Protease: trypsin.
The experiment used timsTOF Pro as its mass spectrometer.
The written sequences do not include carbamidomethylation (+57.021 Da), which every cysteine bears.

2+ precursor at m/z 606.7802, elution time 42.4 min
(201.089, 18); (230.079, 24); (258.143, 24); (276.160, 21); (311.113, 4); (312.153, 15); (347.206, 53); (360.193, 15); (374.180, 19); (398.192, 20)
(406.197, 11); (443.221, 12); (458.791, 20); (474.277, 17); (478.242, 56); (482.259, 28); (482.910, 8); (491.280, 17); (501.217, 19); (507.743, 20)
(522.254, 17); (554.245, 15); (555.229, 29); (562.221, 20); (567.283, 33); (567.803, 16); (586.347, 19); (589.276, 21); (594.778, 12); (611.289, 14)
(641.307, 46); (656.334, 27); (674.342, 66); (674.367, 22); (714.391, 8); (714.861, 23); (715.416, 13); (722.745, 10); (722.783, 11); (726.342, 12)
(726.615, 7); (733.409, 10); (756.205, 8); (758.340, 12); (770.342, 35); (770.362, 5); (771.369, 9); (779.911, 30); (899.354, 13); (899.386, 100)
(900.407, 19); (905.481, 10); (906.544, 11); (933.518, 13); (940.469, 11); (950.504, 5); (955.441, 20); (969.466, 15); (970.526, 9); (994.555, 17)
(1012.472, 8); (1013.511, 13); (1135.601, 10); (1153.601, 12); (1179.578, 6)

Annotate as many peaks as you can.
347.206 [y3 +ATR], 478.242 [y4 +M], 641.307 [y5 +Y], 770.342 [y6 +E], 899.386 [y7 +E], 1012.472 [y8 +I], 201.089 [b2 +EA], 443.221 [b4 +IE], 312.153 [y5-H2O²⁺], 554.245 [b5-H2O]

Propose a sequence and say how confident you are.
EAIEEYMATR, firm